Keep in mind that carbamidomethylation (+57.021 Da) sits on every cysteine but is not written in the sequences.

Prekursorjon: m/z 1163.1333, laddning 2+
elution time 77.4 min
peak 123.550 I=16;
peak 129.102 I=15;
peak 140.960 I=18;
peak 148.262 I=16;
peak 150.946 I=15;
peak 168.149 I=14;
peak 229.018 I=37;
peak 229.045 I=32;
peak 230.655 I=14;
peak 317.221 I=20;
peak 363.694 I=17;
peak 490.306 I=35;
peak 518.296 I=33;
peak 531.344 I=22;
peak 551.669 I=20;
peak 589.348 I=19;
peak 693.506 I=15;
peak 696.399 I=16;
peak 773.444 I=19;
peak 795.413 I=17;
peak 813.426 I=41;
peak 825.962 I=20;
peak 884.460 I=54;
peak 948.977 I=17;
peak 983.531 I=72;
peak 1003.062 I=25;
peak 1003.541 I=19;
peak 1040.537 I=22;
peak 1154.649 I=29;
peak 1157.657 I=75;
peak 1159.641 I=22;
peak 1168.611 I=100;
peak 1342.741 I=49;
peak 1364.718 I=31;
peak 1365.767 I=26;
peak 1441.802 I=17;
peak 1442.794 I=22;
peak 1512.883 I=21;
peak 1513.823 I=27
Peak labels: 317.221 [y3 +VAK], 531.344 [y5 +TL], 773.444 [y8 +GGQ], 1157.657 [y12], 1342.741 [y14 +GQ], 1441.802 [y15 +V], 518.296 [b5], 813.426 [b8 +ASH], 884.460 [b9 +A], 983.531 [b10 +V], 1040.537 [b11 +G], 1168.611 [b12 +Q], 1364.718 [b14 +PV], 129.102 [y1-18], 795.413 [b8-18], 490.306 [a5], 1442.794 [y15 M+1]
ID: [-17.0265]-QPIPVASHAVGQPVSTGGQTLVAK
Reliability: 90%
Other possibilities: none in contention
Calculated monoisotopic mass: 2324.2488 Da; Matched intensity: 59%; Bond coverage: 10 of 23; Species: Homo sapiens; Observed mass: 2324.252 Da

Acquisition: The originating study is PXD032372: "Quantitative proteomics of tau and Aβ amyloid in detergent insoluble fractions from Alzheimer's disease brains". The sample was taken from Homo sapiens. Recorded for this sample: material: frontal cortex; clinical group: Alzheimer's disease. Cleavage enzyme: trypsin. Fragmentation by HCD; spectra measured on Orbitrap Eclipse.